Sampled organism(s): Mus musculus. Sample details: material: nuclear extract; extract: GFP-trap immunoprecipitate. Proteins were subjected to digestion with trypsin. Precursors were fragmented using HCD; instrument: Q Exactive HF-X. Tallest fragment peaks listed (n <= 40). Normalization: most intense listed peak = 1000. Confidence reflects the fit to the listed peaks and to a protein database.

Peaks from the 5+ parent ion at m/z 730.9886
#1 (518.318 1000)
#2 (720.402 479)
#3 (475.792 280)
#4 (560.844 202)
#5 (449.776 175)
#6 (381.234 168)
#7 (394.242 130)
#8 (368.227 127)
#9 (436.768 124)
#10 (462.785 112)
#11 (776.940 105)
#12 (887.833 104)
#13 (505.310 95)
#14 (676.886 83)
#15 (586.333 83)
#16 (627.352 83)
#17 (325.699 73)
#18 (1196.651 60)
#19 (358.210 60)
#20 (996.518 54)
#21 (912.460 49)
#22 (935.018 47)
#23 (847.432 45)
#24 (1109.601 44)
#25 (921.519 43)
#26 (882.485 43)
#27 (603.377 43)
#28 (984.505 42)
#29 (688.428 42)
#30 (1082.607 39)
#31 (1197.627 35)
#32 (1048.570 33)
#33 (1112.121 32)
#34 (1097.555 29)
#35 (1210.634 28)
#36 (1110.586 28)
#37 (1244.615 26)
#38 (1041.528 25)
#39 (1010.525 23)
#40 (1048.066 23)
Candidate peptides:
1. TGTAYTFFTPNNIKQVSDLISVLREANQAINPK, highly likely
Molecular formula: C163H260N44O51 | Calculated monoisotopic mass: 3649.9104 Da | Bond coverage: 10 of 32 | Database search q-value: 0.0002 | Protein: Probable ATP-dependent RNA helicase DDX5 (Ddx5, Q61656) | Position in protein: 438-470 | Species: Mus musculus | Neutral mass: 3649.907 Da | Order taken from the database: T1-F8, P10-I13, Q15-L19, L23-R24, E25-I30, N31-K33
Matched peaks:
358.210 y3
627.352 y11^2
676.886 y12^2
720.402 y13^2
776.940 y14^2
882.485 y16-NH3^2
887.833 y24^3
921.519 y25^3
984.505 y9
1041.528 b19-NH3^2
1048.066 y19^2
1048.570 y19^2 iso1
1097.555 b20-H2O^2
1112.121 y20^2